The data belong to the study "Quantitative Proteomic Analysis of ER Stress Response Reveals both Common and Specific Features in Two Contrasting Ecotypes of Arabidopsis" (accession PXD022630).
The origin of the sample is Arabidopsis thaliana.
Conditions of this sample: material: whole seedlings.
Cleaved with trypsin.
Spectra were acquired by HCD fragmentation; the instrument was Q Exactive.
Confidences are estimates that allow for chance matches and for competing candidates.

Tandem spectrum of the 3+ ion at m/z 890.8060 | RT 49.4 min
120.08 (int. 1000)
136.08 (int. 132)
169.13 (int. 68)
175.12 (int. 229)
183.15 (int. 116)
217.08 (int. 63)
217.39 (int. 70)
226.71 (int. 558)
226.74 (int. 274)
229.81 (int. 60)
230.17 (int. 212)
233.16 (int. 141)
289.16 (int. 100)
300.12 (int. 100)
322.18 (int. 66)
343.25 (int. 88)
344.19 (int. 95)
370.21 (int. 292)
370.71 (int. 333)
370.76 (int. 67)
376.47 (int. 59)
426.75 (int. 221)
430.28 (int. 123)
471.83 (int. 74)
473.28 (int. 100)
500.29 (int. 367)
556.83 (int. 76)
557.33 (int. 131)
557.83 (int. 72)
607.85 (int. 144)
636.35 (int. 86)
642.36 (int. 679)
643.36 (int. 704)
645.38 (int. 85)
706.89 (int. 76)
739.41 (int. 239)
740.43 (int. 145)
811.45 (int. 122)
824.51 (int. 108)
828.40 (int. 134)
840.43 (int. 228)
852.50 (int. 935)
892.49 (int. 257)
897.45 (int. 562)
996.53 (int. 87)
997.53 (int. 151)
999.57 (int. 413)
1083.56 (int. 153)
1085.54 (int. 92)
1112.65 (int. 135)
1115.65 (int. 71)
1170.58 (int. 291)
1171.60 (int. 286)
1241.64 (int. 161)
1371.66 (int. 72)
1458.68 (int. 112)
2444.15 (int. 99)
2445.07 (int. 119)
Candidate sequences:
* (tmt)-ISPDPIFLTSEASSVGGFYAINR (90%)
Modified residues: a TMT 6/10/11-plex tag on the N-terminus; Elemental formula: C119[13C]4H189N28[15N]O37; Calculated monoisotopic mass: 2669.3904 Da; Error: +2.2 ppm; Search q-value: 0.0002; Observed mass: 2669.396 Da; Residues whose order the peaks leave open: P3-D4, T9-E11, G17-F18, A20-I21
Peak annotations: 175.12 y1; 289.16 y2; 473.28 y4; 636.35 y5; 840.43 y7; 897.45 y8; 996.53 y9; 1083.56 y10; 1170.58 y11; 1241.64 y12; 343.25 b1; 430.28 b2; 642.36 b4; 739.41 b5; 852.50 b6; 999.57 b7; 1112.65 b8; 824.51 a6; 217.08 int. SE; 300.12 int. SPD; 120.08 imm(F); 136.08 imm(Y); 230.17 intact tag; 740.43 b5 isotope; 1171.60 y11 isotope